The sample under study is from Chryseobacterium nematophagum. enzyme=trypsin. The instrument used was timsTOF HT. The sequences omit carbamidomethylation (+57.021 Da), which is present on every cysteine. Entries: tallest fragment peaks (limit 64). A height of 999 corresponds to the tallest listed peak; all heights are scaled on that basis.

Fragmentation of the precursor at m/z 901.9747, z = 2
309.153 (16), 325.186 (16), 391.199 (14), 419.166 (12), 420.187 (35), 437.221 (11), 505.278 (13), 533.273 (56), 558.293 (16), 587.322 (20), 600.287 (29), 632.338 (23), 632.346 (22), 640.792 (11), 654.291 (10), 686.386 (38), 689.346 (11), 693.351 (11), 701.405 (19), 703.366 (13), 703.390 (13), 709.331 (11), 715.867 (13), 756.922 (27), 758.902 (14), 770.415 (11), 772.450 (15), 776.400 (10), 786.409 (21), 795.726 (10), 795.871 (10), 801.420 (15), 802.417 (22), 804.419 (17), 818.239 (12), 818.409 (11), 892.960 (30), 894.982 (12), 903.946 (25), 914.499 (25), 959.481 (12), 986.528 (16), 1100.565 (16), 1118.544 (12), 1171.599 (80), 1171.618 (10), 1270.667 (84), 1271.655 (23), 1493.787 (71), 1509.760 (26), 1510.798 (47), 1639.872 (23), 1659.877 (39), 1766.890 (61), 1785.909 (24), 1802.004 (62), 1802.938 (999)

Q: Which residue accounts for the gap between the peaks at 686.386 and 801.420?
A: The spacing of 115.034 matches aspartate (D), whose residue mass is 115.027.

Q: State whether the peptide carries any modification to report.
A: Nope.

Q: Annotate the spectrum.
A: b3 at 420.187, a4 at 505.278, b4 at 533.273, y4 at 558.293, b5 at 632.338, y5 at 686.386, y6 at 801.420, b7 at 818.409, p-H2O^2 at 892.960, y7 at 914.499, y9 at 1100.565, y10 at 1171.599, y11 at 1270.667, y13-H2O at 1493.787, b13 at 1509.760, y14 at 1639.872, p at 1802.938

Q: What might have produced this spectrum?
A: YQQIVADAIDKYTFK - 0.99

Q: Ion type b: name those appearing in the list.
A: b3, b4, b5, b7 and b13.

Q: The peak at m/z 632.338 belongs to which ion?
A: The signal at m/z 632.338 is annotated b5: the first 5 residues (YQQIV), charge 1+.

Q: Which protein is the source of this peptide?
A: Polyprenyl synthetase family protein (D1631_14750, A0A3M7LCG0), residues 7 to 21.

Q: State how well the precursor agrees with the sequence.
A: Compared with the calculated m/z (901.9698), the error amounts to +5.4 ppm.